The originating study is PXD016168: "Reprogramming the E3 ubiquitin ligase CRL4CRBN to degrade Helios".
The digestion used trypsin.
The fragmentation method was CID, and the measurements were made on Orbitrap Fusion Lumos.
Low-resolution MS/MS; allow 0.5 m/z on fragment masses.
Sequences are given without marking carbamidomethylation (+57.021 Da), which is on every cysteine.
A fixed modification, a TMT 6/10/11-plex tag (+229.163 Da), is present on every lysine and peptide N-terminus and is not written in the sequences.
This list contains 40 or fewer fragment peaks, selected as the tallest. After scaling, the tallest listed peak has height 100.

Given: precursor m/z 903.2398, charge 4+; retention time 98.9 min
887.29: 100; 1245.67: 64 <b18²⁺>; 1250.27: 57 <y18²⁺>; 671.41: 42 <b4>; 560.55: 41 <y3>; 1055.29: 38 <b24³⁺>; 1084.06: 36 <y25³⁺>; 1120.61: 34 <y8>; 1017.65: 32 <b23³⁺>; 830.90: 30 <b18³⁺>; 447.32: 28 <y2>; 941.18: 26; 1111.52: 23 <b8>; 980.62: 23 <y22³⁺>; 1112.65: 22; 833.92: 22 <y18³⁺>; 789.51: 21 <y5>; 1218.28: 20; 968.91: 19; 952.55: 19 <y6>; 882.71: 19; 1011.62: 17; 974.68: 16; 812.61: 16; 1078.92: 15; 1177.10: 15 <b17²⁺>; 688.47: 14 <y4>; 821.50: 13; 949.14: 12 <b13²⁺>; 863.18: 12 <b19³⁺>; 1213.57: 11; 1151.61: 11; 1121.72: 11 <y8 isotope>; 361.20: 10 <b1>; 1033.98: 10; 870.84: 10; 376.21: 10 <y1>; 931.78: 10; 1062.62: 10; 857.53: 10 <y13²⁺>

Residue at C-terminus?
Residue: lysine (K).

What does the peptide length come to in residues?
It has 26 residues.

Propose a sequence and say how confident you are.
MPNVPNTQPAIM(+15.99)KPTEEHPAYTQIAK
P(correct): 99%
Alternative assignments: none